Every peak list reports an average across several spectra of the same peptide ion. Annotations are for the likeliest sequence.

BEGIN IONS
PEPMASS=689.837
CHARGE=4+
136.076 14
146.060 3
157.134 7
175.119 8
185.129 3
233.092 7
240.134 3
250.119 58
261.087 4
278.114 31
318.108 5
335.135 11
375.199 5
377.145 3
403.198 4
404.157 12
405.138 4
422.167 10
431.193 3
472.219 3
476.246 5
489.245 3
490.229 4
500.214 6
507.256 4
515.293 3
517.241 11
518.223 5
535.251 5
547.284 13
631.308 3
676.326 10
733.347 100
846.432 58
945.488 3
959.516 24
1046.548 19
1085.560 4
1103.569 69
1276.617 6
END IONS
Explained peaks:
136.076  imm Y
157.134  a_2
185.129  b_2
515.293  y_4
547.284  y_9-18(2+)
Peptide: ALIDRYPDIANNMTGHC(+57.02)DIAPDRK (confidence 0.60)

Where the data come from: The sample was sourced from Escherichia coli. Fragmentation method: HCD.